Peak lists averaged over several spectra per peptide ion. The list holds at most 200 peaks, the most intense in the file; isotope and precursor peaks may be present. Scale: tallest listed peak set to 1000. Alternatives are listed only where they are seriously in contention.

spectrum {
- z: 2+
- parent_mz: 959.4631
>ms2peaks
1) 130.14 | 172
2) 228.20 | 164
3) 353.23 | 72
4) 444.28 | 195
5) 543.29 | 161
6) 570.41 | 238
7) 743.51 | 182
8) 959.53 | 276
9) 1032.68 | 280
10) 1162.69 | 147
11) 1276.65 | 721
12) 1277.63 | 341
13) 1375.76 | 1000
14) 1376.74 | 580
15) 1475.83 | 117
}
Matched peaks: 570.41 = y5, 1032.68 = y9, 1276.65 = y11, 1375.76 = y12, 228.20 = b3, 444.28 = b5, 543.29 = b6, 1277.63 = y11 13C, 1376.74 = y12 13C
Rank 1: AGVDTVVDEDFLSNPPSR 0.90
Chemical formula: C82H128N22O31; Calculated monoisotopic mass: 1916.9116 Da; Share of listed intensity explained: 79%; Cleavages seen: 6 of 17

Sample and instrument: Sample species: Zea mays. Tandem mass spectra were obtained by HCD. Low-resolution MS/MS; allow 0.5 m/z on fragment masses.